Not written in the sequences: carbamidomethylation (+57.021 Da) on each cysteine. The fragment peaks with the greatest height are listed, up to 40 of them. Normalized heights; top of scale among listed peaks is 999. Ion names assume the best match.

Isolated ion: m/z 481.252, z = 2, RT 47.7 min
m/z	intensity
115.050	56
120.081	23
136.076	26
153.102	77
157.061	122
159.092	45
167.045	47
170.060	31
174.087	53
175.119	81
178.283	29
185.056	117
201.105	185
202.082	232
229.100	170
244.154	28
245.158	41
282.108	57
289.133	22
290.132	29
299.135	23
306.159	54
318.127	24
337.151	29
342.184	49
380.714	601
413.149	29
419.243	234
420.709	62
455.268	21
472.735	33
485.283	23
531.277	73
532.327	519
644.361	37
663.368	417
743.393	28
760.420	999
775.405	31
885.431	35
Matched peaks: y1+ +R = 175.119, y2+ +M = 306.159, y3+ +L = 419.243, y4+ +I = 532.327, y5+ +M = 663.368, y6+ +P = 760.420, y6++ = 380.714, b2+ +SN = 202.082, b3+ +P = 299.135, y2-NH3+ = 289.133, y6-NH3+ = 743.393, b2-NH3+ = 185.056, b3-NH3+ = 282.108, b4-NH3+ = 413.149, a2+ = 174.087, p-NH3++ = 472.735, internal PM-CO = 201.105, internal PM = 229.100, internal PMI = 342.184, internal PMIL = 455.268
Sequence: SNPMILMR
How sure: confident
Other possibilities: none close
Modified residues: none; Theoretical neutral mass: 960.4885 Da; Matched intensity: 82%; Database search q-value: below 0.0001; Protein match: Inactive tyrosine-protein kinase transmembrane receptor ROR1 (ROR1, Q01973); Position in protein: 269-276; Organism: Homo sapiens; Residues the ladder does not order: S1-N2

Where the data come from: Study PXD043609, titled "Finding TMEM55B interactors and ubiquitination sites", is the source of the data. Species: Homo sapiens. The study asks how the lysosomal protein TMEM55B coordinates cellular responses to oxidative stress. GFP-tagged TMEM55B (wild type or the PPXY-motif mutant P66A) was immunoprecipitated from U2OS cells treated with or without sodium arsenite, and the interactors and ubiquitination sites of TMEM55B were identified by mass spectrometry. Sample details: strain: U2OS; material: cells; genotype: overexpression of TMEM55B-GFP; extract: GFP immunoprecipitation, gel bands. Protease: trypsin. Instrument: Orbitrap Fusion Lumos; fragmentation: HCD.